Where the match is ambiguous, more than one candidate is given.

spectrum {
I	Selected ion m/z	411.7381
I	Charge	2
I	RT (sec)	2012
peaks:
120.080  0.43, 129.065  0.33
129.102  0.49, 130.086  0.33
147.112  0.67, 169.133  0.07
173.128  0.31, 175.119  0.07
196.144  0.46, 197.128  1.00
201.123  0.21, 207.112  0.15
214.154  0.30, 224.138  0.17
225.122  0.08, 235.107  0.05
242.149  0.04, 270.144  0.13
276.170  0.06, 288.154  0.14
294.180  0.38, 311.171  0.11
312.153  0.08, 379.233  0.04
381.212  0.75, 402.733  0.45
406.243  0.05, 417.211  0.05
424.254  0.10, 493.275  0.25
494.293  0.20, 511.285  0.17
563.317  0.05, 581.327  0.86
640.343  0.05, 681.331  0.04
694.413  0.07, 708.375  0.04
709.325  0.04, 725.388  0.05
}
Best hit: QISLSFK, 99%
Calculated monoisotopic mass: 821.4647 Da
Precursor mass error: -3.7 ppm
Bonds covered: 6 of 6
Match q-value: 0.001
Observed mass: 821.462 Da
Labelled peaks:
- Imm-F, 120.080
- y1-H2O, 129.102
- y1-NH3, 130.086
- y1, 147.112
- int IS-CO, 173.128
- int IS, 201.123
- int SF-CO, 207.112
- a2, 214.154
- b2-H2O, 224.138
- b2-NH3, 225.122
- int SF, 235.107
- b2, 242.149
- int SLS-H2O, 270.144
- y2-H2O, 276.170
- int SLS, 288.154
- y2, 294.180
- b3-H2O, 311.171
- b3-NH3, 312.153
- y3, 381.212
- precursor-H2O 2+, 402.733
- b4-H2O, 424.254
- y4, 494.293
- b5-H2O, 511.285
- y5-H2O, 563.317
- y5, 581.327
- y6, 694.413

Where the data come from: Protein digestion was performed with trypsin. Mass spectrometer Orbitrap Exploris 480, fragmentation HCD.